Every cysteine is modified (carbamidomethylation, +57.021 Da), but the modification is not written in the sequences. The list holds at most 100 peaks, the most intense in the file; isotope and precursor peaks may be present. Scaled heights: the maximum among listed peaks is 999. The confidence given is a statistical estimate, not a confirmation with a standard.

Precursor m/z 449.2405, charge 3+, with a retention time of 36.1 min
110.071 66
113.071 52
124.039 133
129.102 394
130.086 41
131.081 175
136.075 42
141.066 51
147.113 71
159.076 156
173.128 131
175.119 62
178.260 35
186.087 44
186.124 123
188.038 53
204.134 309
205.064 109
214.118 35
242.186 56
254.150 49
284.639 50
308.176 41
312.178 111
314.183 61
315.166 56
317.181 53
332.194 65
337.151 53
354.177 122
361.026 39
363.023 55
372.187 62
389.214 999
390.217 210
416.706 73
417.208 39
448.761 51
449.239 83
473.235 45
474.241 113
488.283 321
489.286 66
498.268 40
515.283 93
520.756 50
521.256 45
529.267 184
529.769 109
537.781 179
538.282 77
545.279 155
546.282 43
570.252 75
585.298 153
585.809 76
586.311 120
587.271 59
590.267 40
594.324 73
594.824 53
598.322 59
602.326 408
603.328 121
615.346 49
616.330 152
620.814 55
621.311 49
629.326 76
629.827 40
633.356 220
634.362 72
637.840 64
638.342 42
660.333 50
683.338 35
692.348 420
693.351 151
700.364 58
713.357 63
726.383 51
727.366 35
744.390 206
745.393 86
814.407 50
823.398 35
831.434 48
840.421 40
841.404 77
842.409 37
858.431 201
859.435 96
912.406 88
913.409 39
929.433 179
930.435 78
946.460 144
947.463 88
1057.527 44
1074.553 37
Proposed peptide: ASIKDTQNVGQGK - 0.99
Molecular formula: C55H96N18O21; Calculated monoisotopic mass: 1344.6997 Da; Precursor mass error: -0.1 ppm; Explained intensity: 67%; Cleavages seen: 12 of 12; Source protein: Condensin complex subunit 2 (BRN1, P38170); Location: 220-232; Taxon: Saccharomyces cerevisiae; Neutral mass: 1344.700 Da; Termini: one end was not made by the enzyme; Stretches of unproven order: none
Assigned peaks: [(129.10, "y1-H2O"), (130.09, "y1-NH3"), (131.08, "a2"), (141.07, "b2-H2O"), (147.11, "y1"), (159.08, "b2"), (186.09, "int GQ"), (186.12, "y2-H2O"), (204.13, "y2"), (214.12, "int NV"), (242.19, "int IK"), (254.15, "b3-H2O"), (314.18, "y3-H2O"), (315.17, "y3-NH3"), (332.19, "y3"), (372.19, "y4-NH3"), (389.21, "y4"), (390.22, "y4 iso1"), (449.24, "p 3+"), (473.24, "int KDTQ"), (488.28, "y5"), (489.29, "y5 iso1"), (515.28, "b5"), (529.27, "y10-NH3 2+"), (529.77, "y10-NH3 2+ iso1"), (537.78, "y10 2+"), (538.28, "y10 2+ iso1"), (585.30, "y6-NH3"), (585.81, "y11-NH3 2+"), (594.32, "y11 2+"), (594.82, "y11 2+ iso1"), (598.32, "b6-H2O"), (602.33, "y6"), (603.33, "y6 iso1"), (616.33, "b6"), (629.33, "y12-NH3 2+"), (629.83, "y12-NH3 2+ iso1"), (637.84, "y12 2+"), (638.34, "y12 2+ iso1"), (713.36, "y7-NH3"), (726.38, "b7-H2O"), (727.37, "b7-NH3"), (744.39, "b7"), (745.39, "b7 iso1"), (814.41, "y8-NH3"), (831.43, "y8"), (840.42, "b8-H2O"), (841.40, "b8-NH3"), (842.41, "b8-NH3 iso1"), (858.43, "b8"), (859.44, "b8 iso1"), (929.43, "y9-NH3"), (930.44, "y9-NH3 iso1"), (946.46, "y9"), (947.46, "y9 iso1"), (1057.53, "y10-NH3"), (1074.55, "y10")]

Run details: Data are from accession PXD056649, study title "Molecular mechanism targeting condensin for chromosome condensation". The sample was prepared from Saccharomyces cerevisiae. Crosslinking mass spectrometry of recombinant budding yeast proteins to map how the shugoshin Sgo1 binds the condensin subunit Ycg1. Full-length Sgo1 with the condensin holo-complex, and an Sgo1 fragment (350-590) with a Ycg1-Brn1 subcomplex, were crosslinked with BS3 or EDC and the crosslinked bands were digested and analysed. The digest was prepared with trypsin. Data were collected on Orbitrap Fusion Lumos.